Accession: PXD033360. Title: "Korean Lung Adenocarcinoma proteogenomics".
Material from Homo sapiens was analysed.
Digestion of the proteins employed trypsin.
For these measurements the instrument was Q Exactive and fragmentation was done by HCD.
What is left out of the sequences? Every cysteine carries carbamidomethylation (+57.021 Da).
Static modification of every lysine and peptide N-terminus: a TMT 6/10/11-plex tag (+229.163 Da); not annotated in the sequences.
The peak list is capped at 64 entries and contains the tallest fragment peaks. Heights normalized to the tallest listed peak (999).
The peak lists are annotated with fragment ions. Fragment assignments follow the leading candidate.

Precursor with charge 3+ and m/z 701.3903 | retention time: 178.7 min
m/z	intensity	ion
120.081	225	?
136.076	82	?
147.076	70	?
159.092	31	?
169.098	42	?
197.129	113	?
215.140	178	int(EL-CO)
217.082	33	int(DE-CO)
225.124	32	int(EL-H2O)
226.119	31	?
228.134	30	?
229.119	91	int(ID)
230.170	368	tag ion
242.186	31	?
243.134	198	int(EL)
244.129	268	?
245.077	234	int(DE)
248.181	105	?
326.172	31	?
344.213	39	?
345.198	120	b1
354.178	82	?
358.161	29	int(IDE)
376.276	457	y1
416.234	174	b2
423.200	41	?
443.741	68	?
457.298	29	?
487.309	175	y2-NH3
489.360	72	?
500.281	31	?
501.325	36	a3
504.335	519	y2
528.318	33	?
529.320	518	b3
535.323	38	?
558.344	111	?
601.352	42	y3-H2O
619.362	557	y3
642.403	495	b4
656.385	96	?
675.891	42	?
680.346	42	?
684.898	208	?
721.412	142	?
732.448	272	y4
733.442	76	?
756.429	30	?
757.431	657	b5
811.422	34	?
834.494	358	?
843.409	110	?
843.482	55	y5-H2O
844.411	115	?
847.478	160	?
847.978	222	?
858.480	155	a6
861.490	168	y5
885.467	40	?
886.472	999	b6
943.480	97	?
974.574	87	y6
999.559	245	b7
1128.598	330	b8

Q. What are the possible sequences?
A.
1) DALIDELELELDQK [confident]

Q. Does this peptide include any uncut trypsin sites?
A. No site was missed.